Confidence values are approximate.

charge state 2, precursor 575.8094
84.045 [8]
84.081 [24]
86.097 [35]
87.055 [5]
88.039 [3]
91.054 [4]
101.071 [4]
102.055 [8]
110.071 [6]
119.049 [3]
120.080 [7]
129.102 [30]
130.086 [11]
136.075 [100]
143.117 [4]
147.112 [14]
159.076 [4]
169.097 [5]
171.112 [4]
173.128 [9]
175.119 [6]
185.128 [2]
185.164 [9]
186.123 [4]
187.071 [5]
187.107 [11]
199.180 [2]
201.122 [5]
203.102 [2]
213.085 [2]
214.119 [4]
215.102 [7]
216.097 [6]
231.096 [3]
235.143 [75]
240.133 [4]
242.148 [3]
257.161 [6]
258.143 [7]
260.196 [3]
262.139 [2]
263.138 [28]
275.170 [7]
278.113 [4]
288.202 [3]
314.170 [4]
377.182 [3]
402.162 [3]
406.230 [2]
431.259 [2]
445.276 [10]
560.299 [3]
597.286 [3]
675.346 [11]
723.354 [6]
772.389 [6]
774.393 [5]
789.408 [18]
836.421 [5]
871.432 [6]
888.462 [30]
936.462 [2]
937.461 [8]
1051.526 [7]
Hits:
1. VYVNTEGIQK 99%
Mods: none
Formula: C51H83N13O17
Monoisotopic mass: 1149.6030 Da
Mass error: +1.1 ppm
Matched intensity: 69%
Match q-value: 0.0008
Order taken from the database: V1-Y2, N4-E6, G7-I8
Fragment matches:
m/z 147.112: y1
m/z 275.170: y2
m/z 445.276: y4
m/z 789.408: y7
m/z 263.138: b2
m/z 129.102: y1-H2O
m/z 130.086: y1-NH3
m/z 257.161: y2-H2O
m/z 258.143: y2-NH3
m/z 235.143: a2
m/z 143.117: int(GI-CO)
m/z 159.076: int(EG-CO)
m/z 171.112: int(GI)
m/z 186.123: int(VN-CO)
m/z 187.071: int(EG)
m/z 203.102: int(TE-CO)
m/z 213.085: int(TE-H2O)
m/z 214.119: int(VN)
m/z 216.097: int(NT)
m/z 231.096: int(TE)
m/z 242.148: int(IQ)
m/z 377.182: int(YVN)
m/z 402.162: int(NTEG)
m/z 84.045: Imm-E-H2O
m/z 84.081: Imm-K-NH3
m/z 86.097: Imm-L/I
m/z 87.055: Imm-N
m/z 101.071: Imm-Q
m/z 102.055: Imm-E
m/z 136.075: Imm-Y

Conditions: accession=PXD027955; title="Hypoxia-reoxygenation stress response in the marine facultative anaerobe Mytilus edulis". The sample is from Mytilus edulis. Conditions of this sample: material: digestive gland mitochondria; extract: phosphoprotein enrichment; treatment: normoxic control. The proteins were cleaved with trypsin. Acquisition instrument: Q Exactive.